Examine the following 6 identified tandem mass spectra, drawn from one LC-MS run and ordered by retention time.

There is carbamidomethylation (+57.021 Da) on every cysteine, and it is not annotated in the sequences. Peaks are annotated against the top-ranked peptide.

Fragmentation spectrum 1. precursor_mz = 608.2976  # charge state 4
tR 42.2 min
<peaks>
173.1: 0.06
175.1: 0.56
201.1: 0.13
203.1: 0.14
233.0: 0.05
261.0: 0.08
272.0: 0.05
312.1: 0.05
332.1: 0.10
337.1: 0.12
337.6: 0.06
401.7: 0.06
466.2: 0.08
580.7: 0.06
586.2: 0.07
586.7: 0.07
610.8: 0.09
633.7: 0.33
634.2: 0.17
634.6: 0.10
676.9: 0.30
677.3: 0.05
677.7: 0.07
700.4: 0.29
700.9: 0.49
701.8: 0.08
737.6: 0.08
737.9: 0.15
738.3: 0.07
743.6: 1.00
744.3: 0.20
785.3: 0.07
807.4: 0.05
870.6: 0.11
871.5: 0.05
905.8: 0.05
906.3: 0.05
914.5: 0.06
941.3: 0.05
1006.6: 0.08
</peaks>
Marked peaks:
175.1 → y1
203.1 → b2
332.1 → b3
337.1 → y6++
401.7 → y7++
466.2 → y8++
633.7 → y17+++
676.9 → b13-H2O++ or y18+++
700.4 → y19+++
743.6 → y20+++
870.6 → b16-H2O++ or y15-NH3++
Top hit: AMEAEAAGLREQLEEEAAARER
Probability: 0.90
Also possible: none
Precursor mass error: +0.3 ppm; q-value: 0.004

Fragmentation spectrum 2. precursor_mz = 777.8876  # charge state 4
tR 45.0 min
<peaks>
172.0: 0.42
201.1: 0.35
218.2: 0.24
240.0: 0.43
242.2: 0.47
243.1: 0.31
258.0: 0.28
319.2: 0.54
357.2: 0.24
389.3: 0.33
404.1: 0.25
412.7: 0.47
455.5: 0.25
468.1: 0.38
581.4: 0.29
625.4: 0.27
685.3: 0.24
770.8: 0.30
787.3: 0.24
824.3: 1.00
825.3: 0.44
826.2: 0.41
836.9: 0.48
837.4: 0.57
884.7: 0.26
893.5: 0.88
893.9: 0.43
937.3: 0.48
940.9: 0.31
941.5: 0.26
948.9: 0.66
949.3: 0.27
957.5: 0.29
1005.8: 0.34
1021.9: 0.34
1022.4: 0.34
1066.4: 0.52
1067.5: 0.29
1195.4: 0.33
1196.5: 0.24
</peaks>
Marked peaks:
389.3 → y3
412.7 → b7++
468.1 → b4
581.4 → b5
824.3 → b7
825.3 → b7 M+1
837.4 → y14++
884.7 → y15-H2O++
893.5 → y15++
937.3 → b8
957.5 → y16++
1021.9 → y17++
1066.4 → b9
1067.5 → b9 M+1
1195.4 → b10
1196.5 → b10 M+1
Top hit: MQAHIQDLEEQLDEEEGARQKLQLEK
Probability: 0.90
Also possible: none
Precursor mass error: +0.6 ppm; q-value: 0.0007

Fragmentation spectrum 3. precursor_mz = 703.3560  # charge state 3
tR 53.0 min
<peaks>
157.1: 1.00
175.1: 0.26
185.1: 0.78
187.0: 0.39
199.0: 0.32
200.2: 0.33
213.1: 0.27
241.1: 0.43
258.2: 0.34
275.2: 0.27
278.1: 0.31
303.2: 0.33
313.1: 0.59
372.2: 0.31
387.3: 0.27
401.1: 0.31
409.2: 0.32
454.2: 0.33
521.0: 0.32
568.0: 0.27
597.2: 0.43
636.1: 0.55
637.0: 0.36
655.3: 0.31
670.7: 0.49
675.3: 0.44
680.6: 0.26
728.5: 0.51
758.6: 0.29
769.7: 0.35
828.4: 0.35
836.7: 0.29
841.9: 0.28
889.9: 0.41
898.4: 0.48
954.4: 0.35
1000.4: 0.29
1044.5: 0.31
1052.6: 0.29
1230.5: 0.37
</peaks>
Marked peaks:
157.1 → a2
185.1 → b2
278.1 → y2
313.1 → b3
409.2 → y3
597.2 → y10++
728.5 → b13++
769.7 → y13++
841.9 → b15-H2O++ or b15-NH3++
898.4 → y15++
Top hit: LAQEEESEAKRLAIMMMK
Probability: 0.90
Also possible: none
Precursor mass error: -0.7 ppm; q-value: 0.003

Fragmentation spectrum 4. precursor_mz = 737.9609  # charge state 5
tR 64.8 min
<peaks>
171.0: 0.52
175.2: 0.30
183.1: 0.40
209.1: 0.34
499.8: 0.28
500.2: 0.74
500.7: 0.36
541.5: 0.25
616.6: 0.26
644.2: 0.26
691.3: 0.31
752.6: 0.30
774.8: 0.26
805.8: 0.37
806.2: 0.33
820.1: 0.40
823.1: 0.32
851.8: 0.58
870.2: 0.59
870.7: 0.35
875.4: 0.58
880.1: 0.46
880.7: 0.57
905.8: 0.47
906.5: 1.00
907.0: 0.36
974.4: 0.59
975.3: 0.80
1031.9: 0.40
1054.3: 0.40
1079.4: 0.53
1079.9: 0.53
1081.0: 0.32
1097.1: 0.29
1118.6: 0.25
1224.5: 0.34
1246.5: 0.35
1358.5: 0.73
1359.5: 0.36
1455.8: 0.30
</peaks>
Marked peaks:
171.0 → b2
175.2 → y1
499.8 → y7++
541.5 → b9++
820.1 → y21+++
870.2 → b15++
905.8 → y15++
974.4 → y16++ or b17++
1079.4 → y18++
Top hit: AVIDLNNRWFNGQPIHAELSPVTDFREACCR
Probability: 0.90
Also possible: none
Precursor mass error: +0.1 ppm; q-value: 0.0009

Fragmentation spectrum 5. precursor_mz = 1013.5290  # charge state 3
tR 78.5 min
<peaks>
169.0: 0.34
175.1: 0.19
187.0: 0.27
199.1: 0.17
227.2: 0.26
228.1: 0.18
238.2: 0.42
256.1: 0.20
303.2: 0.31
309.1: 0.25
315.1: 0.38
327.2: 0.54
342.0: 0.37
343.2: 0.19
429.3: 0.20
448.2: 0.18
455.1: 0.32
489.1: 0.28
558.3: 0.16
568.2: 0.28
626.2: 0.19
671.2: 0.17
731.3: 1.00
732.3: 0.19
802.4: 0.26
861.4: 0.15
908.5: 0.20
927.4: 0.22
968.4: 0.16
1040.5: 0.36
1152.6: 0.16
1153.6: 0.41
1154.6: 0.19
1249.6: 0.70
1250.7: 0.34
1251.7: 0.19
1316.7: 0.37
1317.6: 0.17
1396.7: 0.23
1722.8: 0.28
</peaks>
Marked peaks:
169.0 → b2-H2O
187.0 → b2
315.1 → b3
448.2 → y4
455.1 → y8++
558.3 → a6
568.2 → b6-H2O
908.5 → y8
1040.5 → b10
1152.6 → y10
1153.6 → b11
1154.6 → b11 M+1
1249.6 → y11
1250.7 → y11 M+1
1316.7 → b12
1317.6 → b12 M+1
1396.7 → y12
1722.8 → y16
Top hit: DAQLSAPTKQLYPASAFPEDFSILTTVK
Probability: 0.90
Also possible: none
Precursor mass error: +0.1 ppm; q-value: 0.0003

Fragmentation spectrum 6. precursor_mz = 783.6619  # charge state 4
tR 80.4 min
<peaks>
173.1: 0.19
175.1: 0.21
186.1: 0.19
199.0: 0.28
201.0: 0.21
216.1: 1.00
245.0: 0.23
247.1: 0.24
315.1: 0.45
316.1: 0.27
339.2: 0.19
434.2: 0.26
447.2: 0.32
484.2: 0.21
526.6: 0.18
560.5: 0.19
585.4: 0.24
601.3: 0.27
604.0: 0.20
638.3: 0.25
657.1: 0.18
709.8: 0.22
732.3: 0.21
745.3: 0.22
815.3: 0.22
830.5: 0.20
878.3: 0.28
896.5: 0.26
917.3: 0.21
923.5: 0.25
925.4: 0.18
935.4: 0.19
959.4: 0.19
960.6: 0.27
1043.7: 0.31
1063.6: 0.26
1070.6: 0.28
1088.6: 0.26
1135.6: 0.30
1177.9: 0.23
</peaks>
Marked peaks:
199.0 → b2-NH3
216.1 → b2
315.1 → b3
484.2 → y4-H2O
601.3 → y10++
815.3 → b15++ or y22+++
830.5 → y7
896.5 → y24+++
923.5 → y16++
959.4 → y8
1043.7 → y18++
1070.6 → y9-H2O
1088.6 → y9
1135.6 → y20++
Top hit: SQVMDEATALQLREGLTSIEEVTKNLQK
Probability: 0.90
Also possible: none
Precursor mass error: +0.2 ppm; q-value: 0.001

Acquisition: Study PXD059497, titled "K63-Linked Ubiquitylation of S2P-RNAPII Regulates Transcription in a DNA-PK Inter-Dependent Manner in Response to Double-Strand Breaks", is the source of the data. The sample derives from Homo sapiens. Sample conditions: strain: U2OS; material: cell lysate immunoprecipitate; treatment: untreated control; antibody: control IgG; extract: immunoprecipitation, on-bead digestion. The digestion used trypsin. Measured on Orbitrap Fusion Lumos (HCD). Fragment tolerance: 0.5 m/z.